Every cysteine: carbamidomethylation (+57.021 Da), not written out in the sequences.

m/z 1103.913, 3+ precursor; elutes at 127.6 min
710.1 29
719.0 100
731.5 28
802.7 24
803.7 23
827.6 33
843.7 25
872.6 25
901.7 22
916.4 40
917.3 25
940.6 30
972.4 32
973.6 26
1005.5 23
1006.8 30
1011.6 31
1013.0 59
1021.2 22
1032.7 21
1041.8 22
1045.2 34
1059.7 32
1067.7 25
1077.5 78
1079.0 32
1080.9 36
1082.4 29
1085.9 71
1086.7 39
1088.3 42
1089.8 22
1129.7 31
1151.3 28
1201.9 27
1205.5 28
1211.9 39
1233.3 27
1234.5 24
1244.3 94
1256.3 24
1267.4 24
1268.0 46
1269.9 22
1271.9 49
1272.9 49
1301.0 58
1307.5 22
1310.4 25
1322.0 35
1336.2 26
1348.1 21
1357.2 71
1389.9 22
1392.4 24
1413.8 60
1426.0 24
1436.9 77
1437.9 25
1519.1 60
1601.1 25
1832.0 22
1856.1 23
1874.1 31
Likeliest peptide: DGTPIILLNDHYTLGSYPQIGTIASYHLTK(+8) (confidence 0.90)
Formula: C145[13C]6H233N35[15N]2O46
Calculated monoisotopic mass: 3308.7172 Da
Share of listed intensity explained: 31%
Bond coverage: 12 of 29
Protein match: Allophanate hydrolase subunit 2 (NWMN_0686, A0A0H3KF20)
Position in protein: 257-286
Species: Staphylococcus aureus
Observed mass: 3308.717 Da
Peak assignments:
827.6,y7
872.6,y16^2+
940.6,y8
1041.8,y9
1129.7,y20^2+
1211.9,y11
1233.3,b23-H2O^2+
1244.3,y22^2+
1301.0,y23^2+
1357.2,y24^2+
1413.8,y25^2+
1436.9,y13
1437.9,y13 iso1
1519.1,y27^2+
1856.1,b17-H2O
1874.1,b17

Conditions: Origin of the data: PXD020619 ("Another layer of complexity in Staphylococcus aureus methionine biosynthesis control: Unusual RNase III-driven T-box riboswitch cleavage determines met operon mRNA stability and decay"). The specimen is from Staphylococcus aureus subsp. aureus str. Newman. Digestion was done with trypsin. Which fragmentation method? CID. The fragment scans are low resolution (about ±0.5 m/z).